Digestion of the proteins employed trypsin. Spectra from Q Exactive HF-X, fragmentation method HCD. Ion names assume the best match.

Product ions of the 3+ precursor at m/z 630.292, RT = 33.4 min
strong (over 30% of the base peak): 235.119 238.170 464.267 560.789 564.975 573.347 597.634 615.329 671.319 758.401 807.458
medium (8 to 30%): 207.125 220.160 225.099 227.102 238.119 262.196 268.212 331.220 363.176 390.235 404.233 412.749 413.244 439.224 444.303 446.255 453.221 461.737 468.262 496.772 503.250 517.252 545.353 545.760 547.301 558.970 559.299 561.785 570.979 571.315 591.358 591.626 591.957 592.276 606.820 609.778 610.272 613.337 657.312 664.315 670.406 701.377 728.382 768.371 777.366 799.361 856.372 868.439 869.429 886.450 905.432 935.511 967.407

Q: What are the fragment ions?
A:
207.125 PH-CO internal
220.160 y2-H2O+
227.102 EP internal
235.119 PH internal
238.170 y2+
262.196 b2+
331.220 b3-H3PO4+
363.176 PHQ internal
404.233 b7-H3PO4++
444.303 b4-H3PO4+
446.255 y4-H2O+
453.221 b7++
464.267 y4+
468.262 b8-H3PO4++
496.772 b9-H3PO4++
517.252 b8++
545.760 b9++
547.301 y5-H3PO4+
560.789 y11-H3PO4++
573.347 b5-H3PO4+
597.634 prec-H3PO4+++
609.778 y11++
664.315 b12-H3PO4++
670.406 b6-H3PO4+
671.319 b5+
701.377 y7-H3PO4+
758.401 y8-H3PO4+
768.371 b6+
777.366 b14-H3PO4++
799.361 y7+
807.458 b7-H3PO4+
856.372 y8+
886.450 y9-H3PO4+
905.432 b7+
935.511 b8-H3PO4+
967.407 y9-NH3+

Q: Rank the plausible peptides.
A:
1. R[+6.0201]VS[+79.9663]LEPHQGPGT[+79.9663]PESK[+4.0251] - confident

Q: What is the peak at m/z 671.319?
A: At m/z 671.319 the ion is b5+, which denotes the first 5 residues (RVSLE), charge 1+.